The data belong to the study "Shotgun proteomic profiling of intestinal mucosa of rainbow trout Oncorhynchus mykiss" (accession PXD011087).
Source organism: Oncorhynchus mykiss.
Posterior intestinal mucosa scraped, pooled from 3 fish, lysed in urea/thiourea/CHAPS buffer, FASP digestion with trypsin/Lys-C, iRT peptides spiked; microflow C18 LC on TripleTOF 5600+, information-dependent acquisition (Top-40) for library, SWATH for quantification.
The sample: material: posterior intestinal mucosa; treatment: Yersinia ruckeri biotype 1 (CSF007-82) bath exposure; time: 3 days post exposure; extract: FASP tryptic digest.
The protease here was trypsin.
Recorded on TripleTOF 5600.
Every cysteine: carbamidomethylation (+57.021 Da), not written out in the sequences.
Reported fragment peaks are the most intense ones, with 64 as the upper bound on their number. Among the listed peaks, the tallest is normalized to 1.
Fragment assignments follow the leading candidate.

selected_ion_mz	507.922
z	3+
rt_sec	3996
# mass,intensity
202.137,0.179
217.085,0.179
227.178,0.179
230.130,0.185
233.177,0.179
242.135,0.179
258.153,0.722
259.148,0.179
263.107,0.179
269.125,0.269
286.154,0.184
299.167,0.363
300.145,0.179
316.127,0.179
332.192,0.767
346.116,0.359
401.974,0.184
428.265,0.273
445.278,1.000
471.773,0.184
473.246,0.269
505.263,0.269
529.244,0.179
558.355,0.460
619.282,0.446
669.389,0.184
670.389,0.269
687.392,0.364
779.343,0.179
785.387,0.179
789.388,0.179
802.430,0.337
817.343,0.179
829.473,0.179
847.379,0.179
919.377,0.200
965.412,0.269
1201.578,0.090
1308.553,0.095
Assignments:
332.19	y3 +GQK
445.28	y4 +I
558.36	y5 +L
687.39	y6 +E
802.43	y7 +D
286.15	b2 +WV
619.28	b5 +FGE
669.39	y6-H2O
670.39	y6-NH3
817.34	b7-H2O
Sequence: WVFGETDELIGQK - very strong
Monoisotopic mass: 1520.7511 Da; Intensity explained: 39%; Bonds covered: 7 of 12; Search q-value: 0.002; Observed mass: 1520.744 Da; Order not shown by the fragments: W1-V2, F3-E5, G11-K13